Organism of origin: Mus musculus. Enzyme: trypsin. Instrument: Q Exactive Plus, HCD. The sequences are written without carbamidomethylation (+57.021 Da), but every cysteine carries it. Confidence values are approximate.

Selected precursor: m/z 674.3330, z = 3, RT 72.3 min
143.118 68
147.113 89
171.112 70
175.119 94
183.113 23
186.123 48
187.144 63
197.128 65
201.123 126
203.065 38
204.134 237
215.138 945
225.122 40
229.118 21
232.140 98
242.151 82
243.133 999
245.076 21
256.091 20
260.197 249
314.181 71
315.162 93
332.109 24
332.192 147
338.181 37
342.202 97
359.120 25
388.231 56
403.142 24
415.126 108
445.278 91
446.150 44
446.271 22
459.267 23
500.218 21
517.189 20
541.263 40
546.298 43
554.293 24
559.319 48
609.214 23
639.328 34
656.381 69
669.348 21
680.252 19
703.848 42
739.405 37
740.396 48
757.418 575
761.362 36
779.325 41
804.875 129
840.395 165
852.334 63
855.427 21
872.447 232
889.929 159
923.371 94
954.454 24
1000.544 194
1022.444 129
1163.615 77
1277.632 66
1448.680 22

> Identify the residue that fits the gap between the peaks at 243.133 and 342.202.
The peaks are 99.069 apart, matching valine (V) with residue mass 99.068.

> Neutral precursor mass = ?
By the relation M = (m/z − 1.00728) × 3, M is 2019.977 Da.

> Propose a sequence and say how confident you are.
{"LQ[Deamidated]VASDENYKDPTNLQGK": "secure"}

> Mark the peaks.
y1 = 147.11; y2 = 204.13; y3 = 332.19; y4 = 445.28; y5 = 559.32; y7 = 757.42; y8 = 872.45; y9 = 1000.54; y11++ = 639.33; y12++ = 703.85; y13++ = 761.36; y14++ = 804.88; y15++ = 840.40; y16++ = 889.93; y17++ = 954.45; b2 = 243.13; b3 = 342.20; y2-H2O = 186.12; y3-H2O = 314.18; y3-NH3 = 315.16; y7-H2O = 739.41; y7-NH3 = 740.40; y8-NH3 = 855.43; b2-H2O = 225.12; a2 = 215.14; VA-CO internal = 143.12; VA internal = 171.11; Q[Deamidated]V-CO internal = 201.12; SD internal = 203.07; Q[Deamidated]V internal = 229.12; LQ internal = 242.15; DE internal = 245.08; SDE internal = 332.11; DEN internal = 359.12; ASDE internal = 403.14; SDEN internal = 446.15; PTNLQ internal = 554.29